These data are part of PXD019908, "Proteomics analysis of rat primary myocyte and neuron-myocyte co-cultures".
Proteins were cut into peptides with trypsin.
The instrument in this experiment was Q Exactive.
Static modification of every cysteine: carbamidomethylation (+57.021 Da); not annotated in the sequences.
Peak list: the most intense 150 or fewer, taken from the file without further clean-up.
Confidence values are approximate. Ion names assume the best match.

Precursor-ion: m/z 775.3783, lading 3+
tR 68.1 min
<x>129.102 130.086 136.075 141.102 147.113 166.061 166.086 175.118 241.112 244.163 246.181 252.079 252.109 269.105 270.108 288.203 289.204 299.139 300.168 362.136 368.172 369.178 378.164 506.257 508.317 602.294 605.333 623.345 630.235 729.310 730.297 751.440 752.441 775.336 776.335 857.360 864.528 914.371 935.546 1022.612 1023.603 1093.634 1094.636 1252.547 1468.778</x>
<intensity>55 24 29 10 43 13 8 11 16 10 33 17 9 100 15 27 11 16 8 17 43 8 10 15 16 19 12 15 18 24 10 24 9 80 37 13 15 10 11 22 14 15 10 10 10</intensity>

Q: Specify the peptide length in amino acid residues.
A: It contains 21 residues.

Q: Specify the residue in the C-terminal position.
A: Lysine (K)

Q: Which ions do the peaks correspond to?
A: [(147.113, "y(1)+ +K"), (246.181, "y(2)+ +V"), (508.317, "y(4)+ +YV"), (623.345, "y(5)+ +D"), (751.440, "y(6)+ +K"), (864.528, "y(7)+ +I"), (935.546, "y(8)+ +A"), (1093.634, "y(10)+ +AS"), (269.105, "b(2)+ +MH"), (368.172, "b(3)+ +V"), (630.235, "b(5)+ +M(+15.99)D"), (729.310, "b(6)+ +V"), (857.360, "b(7)+ +Q"), (914.371, "b(8)+ +G"), (129.102, "y(1)-H2O+"), (130.086, "y(1)-NH3+"), (605.333, "y(5)-H2O+"), (241.112, "a(2)+"), (362.136, "internal-VM(+15.99)D"), (378.164, "internal-DYV"), (136.075, "imm. Y"), (270.108, "b(2)+ M+1"), (369.178, "b(3)+ M+1"), (752.441, "y(6)+ M+1"), (1094.636, "y(10)+ M+1")]

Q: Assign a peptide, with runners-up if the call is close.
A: MHVM(+15.99)DVQGSTEASAIKDYVVK
Reliability: secure

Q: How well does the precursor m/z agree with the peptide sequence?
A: Compared with the calculated m/z (775.3802), the error amounts to -2.5 ppm.